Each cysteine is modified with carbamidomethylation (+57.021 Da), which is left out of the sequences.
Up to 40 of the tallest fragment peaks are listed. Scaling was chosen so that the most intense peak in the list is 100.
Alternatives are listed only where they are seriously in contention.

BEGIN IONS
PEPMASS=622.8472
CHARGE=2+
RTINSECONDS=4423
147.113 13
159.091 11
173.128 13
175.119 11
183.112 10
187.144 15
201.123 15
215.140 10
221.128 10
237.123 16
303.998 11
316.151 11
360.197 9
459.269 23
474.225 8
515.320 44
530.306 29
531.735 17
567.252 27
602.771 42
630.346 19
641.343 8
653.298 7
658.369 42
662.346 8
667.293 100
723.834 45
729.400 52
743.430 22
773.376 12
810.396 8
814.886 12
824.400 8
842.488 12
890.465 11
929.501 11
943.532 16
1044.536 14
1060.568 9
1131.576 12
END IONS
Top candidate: LAGLDITDASLR (fairly confident)
Calculated mass: 1243.6772 Da
Precursor error: +2.1 ppm
Matched intensity: 5%
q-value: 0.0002
Species: Bos taurus
Observed mass: 1243.680 Da
Order not fixed by the main ion series: L1-A2, G3-L4, D5-I6, T7-L11
Identified fragments:
175.119,y1
662.346,y6
890.465,y8
1060.568,y10
Further peaks fit a co-eluting peptide: SPRPHNEEDAAELVTIAQAVNAR (4+, m/z 622.82): y3 360.197, y4 459.269, y5 530.306, y7 729.400, y8 842.488, y9 943.532

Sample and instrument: This one is from Bos taurus. The sample: material: testes parenchyma. Proteolysis: trypsin. MS2 spectra: HCD, acquired on Q Exactive.